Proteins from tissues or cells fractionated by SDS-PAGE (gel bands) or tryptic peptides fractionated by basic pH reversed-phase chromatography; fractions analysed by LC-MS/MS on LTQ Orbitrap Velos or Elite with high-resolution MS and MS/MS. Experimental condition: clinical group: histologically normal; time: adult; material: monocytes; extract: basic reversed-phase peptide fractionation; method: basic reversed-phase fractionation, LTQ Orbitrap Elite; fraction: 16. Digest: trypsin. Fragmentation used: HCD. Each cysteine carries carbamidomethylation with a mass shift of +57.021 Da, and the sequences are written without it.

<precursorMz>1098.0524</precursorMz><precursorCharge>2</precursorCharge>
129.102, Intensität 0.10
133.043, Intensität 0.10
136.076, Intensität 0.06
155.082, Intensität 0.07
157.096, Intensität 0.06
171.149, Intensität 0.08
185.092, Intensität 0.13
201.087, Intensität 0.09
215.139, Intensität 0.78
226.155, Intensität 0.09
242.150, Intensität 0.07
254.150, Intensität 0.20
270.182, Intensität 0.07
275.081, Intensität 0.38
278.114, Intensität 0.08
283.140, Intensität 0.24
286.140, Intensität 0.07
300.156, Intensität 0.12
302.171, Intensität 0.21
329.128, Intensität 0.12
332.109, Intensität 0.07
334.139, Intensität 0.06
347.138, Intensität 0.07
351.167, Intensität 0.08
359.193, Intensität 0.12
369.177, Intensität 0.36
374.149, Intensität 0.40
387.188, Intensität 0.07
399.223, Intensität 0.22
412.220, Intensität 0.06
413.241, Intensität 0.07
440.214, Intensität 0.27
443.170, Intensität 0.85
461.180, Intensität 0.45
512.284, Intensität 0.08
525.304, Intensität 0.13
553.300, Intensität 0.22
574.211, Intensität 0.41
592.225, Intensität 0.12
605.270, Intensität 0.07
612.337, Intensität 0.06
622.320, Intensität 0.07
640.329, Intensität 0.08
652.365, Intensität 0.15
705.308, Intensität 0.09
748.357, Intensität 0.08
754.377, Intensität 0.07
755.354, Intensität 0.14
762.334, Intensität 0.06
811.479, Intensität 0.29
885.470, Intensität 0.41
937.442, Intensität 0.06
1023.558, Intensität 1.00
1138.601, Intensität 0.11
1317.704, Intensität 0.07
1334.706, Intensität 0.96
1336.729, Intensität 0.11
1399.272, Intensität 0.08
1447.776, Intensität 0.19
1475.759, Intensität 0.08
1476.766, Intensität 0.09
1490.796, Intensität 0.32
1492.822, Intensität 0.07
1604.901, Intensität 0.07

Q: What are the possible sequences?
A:
1) (+43.01)-ACVSMLGVPVDPDTLHATLR (secure)

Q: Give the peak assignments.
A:
129.102,int(GV-CO)
133.043,imm(C(cam))
157.096,int(GV)
215.139,int(TL)
254.150,int(GVP)
270.182,int(LGV)
275.081,b2
329.128,int(CVS-H2O)
347.138,int(CVS)
374.149,b3
443.170,b4-H2O
461.180,b4
574.211,b5-H2O
592.225,b5
705.308,b6
762.334,b7
811.479,y7
1023.558,y9
1334.706,y12
1490.796,y14

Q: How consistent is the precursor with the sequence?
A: The theoretical value, m/z 1098.0510, yields a relative error of +1.3 ppm.

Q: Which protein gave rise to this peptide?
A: E3 ubiquitin-protein ligase HUWE1 (HUWE1, Q7Z6Z7), residues 1761 to 1780.

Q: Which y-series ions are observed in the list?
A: y7, y9, y12 and y14.

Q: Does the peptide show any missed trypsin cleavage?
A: No, none.